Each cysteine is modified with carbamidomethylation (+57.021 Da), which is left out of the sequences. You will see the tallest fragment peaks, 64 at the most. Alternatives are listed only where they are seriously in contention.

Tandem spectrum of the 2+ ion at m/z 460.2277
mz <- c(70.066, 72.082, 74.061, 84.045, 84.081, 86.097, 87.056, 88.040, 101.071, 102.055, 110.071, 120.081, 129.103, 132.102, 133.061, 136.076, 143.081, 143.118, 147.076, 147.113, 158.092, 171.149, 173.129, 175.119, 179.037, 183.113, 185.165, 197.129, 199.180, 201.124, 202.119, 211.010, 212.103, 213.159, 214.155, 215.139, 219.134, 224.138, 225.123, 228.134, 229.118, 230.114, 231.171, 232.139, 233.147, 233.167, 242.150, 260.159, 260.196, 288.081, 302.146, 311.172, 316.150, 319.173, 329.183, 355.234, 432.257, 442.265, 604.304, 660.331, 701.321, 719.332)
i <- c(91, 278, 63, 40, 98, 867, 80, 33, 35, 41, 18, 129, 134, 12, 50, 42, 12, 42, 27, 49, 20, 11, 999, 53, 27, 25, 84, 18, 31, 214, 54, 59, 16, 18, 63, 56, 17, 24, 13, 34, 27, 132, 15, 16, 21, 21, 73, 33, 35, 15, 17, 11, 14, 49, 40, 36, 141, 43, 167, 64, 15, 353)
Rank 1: SLDGDLSGR
Assignment confidence: confident, 99%
Mods: none | Molecular formula: C36H62N12O16 | Error: +0.2 ppm | Explained intensity: 57% | Backbone bonds with an ion: 6 of 8 | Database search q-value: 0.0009 | Organism: Mus musculus | Peptide ends: one end was not made by the enzyme | Order not fixed by the main ion series: S1-L2, G4-D5
Peak assignments: Imm-L/I = 86.097 | Imm-D = 88.040 | y1-NH3 = 158.092 | a2 = 173.129 | y1 = 175.119 | b2-H2O = 183.113 | b2 = 201.124 | internal LD = 229.118 | y2 = 232.139 | internal DGD = 288.081 | y3-NH3 = 302.146 | b3 = 316.150 | y3 = 319.173 | y4 = 432.257 | y6 = 604.304 | y7-H2O = 701.321 | y7 = 719.332

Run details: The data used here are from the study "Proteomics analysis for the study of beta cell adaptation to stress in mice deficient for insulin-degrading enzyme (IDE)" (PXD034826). Taxonomy: Mus musculus. Islets (~100 per mouse) lysed in RIPA, ethanol-precipitated, reduced/alkylated (TCEP/CAA), trypsin digested; nanoLC on 50 cm C18 column, 180 min gradient, Q Exactive Plus, top-10 data-dependent HCD, triplicate injections. Experimental condition: strain: NOD; material: pancreatic islets. The digestion used trypsin. These are deconvoluted peaks, so an ion of higher charge, the precursor included, can appear at its 1+ m/z.